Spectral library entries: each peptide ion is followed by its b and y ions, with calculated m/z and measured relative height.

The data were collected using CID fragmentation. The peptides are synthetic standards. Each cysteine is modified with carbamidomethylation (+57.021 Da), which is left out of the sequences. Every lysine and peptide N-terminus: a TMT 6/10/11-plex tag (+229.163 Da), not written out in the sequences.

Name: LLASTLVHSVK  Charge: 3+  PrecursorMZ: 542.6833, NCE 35
343.254 (Intensität 8.00) b1 / 350.221 (Intensität 71.00) y4^2+
376.276 (Intensität 37.99) y1 / 399.755 (Intensität 10.00) y5^2+
456.338 (Intensität 6.00) b2 / 475.344 (Intensität 45.00) y2
506.821 (Intensität 1.00) y7^2+ / 527.375 (Intensität 11.00) b3
532.837 (Intensität 60.99) b8^2+ / 562.376 (Intensität 100.00) y3
576.353 (Intensität 46.00) b9^2+ / 585.856 (Intensität 2.00) y9^2+
614.407 (Intensität 3.00) b4 / 625.887 (Intensität 8.00) b10^2+
642.398 (Intensität 5.00) y10^2+ / 699.435 (Intensität 47.00) y4
715.455 (Intensität 16.00) b5 / 798.503 (Intensität 5.00) y5
828.539 (Intensität 33.01) b6 / 911.588 (Intensität 1.00) y6
927.608 (Intensität 58.01) b7

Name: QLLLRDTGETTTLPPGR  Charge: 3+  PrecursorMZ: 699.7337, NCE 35
213.627 (Intensität 2.63) y4^2+ / 270.169 (Intensität 7.89) y5^2+
329.193 (Intensität 9.21) y3 / 358.229 (Intensität 18.42) b1
426.246 (Intensität 71.04) y4 / 427.295 (Intensität 23.68) b5^2+
471.313 (Intensität 19.74) b2 / 484.808 (Intensität 42.11) b6^2+
486.261 (Intensität 2.63) y9^2+ / 514.772 (Intensität 5.26) y10^2+
535.332 (Intensität 3.95) b7^2+ / 539.330 (Intensität 21.06) y5
563.843 (Intensität 11.84) b8^2+ / 565.296 (Intensität 3.95) y11^2+
584.397 (Intensität 43.43) b3 / 622.810 (Intensität 5.26) y12^2+
628.364 (Intensität 38.16) b9^2+ / 640.378 (Intensität 25.00) y6
678.888 (Intensität 86.87) b10^2+ / 729.412 (Intensität 22.36) b11^2+
741.425 (Intensität 26.32) y7 / 757.402 (Intensität 28.96) y14^2+
779.936 (Intensität 68.41) b12^2+ / 813.944 (Intensität 22.36) y15^2+
836.478 (Intensität 64.45) b13^2+ / 842.473 (Intensität 40.80) y8
853.582 (Intensität 6.58) b5 / 870.486 (Intensität 46.04) y16^2+
885.004 (Intensität 6.58) b14^2+ / 933.530 (Intensität 5.26) b15^2+
962.041 (Intensität 22.36) b16^2+ / 968.609 (Intensität 6.58) b6
971.516 (Intensität 100.00) y9 / 1028.537 (Intensität 11.84) y10
1069.657 (Intensität 1.32) b7 / 1129.585 (Intensität 21.06) y11
1244.612 (Intensität 9.21) y12 / 1255.721 (Intensität 1.32) b9
1671.948 (Intensität 3.95) b13

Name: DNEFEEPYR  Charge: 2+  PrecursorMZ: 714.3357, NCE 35
338.182 (Intensität 1.00) y2 / 345.197 (Intensität 16.00) b1
435.235 (Intensität 68.99) y3 / 459.240 (Intensität 5.00) b2
564.278 (Intensität 46.00) y4 / 588.283 (Intensität 29.00) b3
693.320 (Intensität 8.00) y5 / 735.351 (Intensität 18.01) b4
840.389 (Intensität 22.00) y6 / 864.394 (Intensität 72.02) b5
969.431 (Intensität 4.00) y7 / 993.436 (Intensität 100.00) b6
1083.474 (Intensität 18.99) y8 / 1090.489 (Intensität 3.00) b7
1253.552 (Intensität 11.00) b8

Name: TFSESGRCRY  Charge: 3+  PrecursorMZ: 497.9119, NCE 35
182.081 (Intensität 3.00) y1 / 331.218 (Intensität 3.00) b1
338.182 (Intensität 4.00) y2 / 356.171 (Intensität 2.00) y5^2+
399.687 (Intensität 100.00) y6^2+ / 464.209 (Intensität 2.00) y7^2+
478.286 (Intensität 24.00) b2 / 565.318 (Intensität 12.00) b3
577.777 (Intensität 4.00) b8^2+ / 581.259 (Intensität 5.00) y9^2+
654.314 (Intensität 1.00) y4 / 655.827 (Intensität 7.00) b9^2+
694.361 (Intensität 50.98) b4 / 781.393 (Intensität 9.00) b5
838.414 (Intensität 1.00) b6

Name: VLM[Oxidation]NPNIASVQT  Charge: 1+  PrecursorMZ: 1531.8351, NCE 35
442.323 (Intensität 4.00) b2 / 589.358 (Intensität 10.00) b3
703.401 (Intensität 36.01) b4 / 800.454 (Intensität 4.00) b5
829.441 (Intensität 11.00) y8 / 914.497 (Intensität 24.00) b6
943.484 (Intensität 3.00) y9 / 1027.581 (Intensität 70.02) b7
1090.520 (Intensität 1.00) y10 / 1098.618 (Intensität 75.98) b8
1185.650 (Intensität 54.98) b9 / 1203.604 (Intensität 11.00) y11
1284.718 (Intensität 79.98) b10 / 1412.777 (Intensität 100.00) b11

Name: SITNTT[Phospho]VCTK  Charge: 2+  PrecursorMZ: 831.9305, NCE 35
317.202 (Intensität 10.00) b1 / 376.276 (Intensität 17.00) y1
430.286 (Intensität 23.00) b2 / 459.222 (Intensität 1.00) y5^2+
477.323 (Intensität 18.01) y2 / 531.334 (Intensität 14.00) b3
617.291 (Intensität 3.00) y8^2+ / 637.354 (Intensität 60.99) y3
645.377 (Intensität 29.00) b4 / 736.422 (Intensität 100.00) y4
746.425 (Intensität 23.00) b5 / 917.436 (Intensität 4.00) y5
927.439 (Intensität 3.00) b6 / 1018.484 (Intensität 8.00) y6
1026.507 (Intensität 3.00) b7 / 1132.527 (Intensität 6.00) y7
1186.538 (Intensität 4.00) b8 / 1233.575 (Intensität 12.00) y8
1287.585 (Intensität 2.00) b9 / 1346.659 (Intensität 3.00) y9

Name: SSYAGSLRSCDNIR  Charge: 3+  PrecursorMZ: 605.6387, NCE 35
175.119 (Intensität 2.00) y1 / 288.203 (Intensität 1.00) y2
317.202 (Intensität 2.00) b1 / 382.671 (Intensität 2.00) y6^2+
402.246 (Intensität 33.01) y3 / 404.234 (Intensität 3.00) b2
517.273 (Intensität 5.00) y4 / 526.290 (Intensität 8.00) b8^2+
560.780 (Intensität 2.00) y9^2+ / 567.298 (Intensität 8.00) b3
569.806 (Intensität 3.00) b9^2+ / 624.809 (Intensität 1.00) y11^2+
638.335 (Intensität 6.00) b4 / 649.822 (Intensität 3.00) b10^2+
677.304 (Intensität 4.00) y5 / 695.356 (Intensität 6.00) b5
706.341 (Intensität 5.00) y12^2+ / 707.335 (Intensität 100.00) b11^2+
749.857 (Intensität 8.00) y13^2+ / 764.336 (Intensität 64.01) y6
782.388 (Intensität 9.00) b6 / 820.899 (Intensität 13.00) b13^2+
895.472 (Intensität 2.00) b7

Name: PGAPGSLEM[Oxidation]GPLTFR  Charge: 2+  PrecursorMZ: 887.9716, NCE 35
384.244 (Intensität 37.50) b2 / 455.282 (Intensität 100.00) b3
690.393 (Intensität 12.50) y6 / 696.388 (Intensität 12.50) b6
809.472 (Intensität 12.50) b7 / 837.429 (Intensität 18.75) y7
938.514 (Intensität 62.50) b8 / 1079.555 (Intensität 6.25) y9
1085.550 (Intensität 12.50) b9 / 1142.571 (Intensität 12.50) b10
1320.662 (Intensität 93.75) y12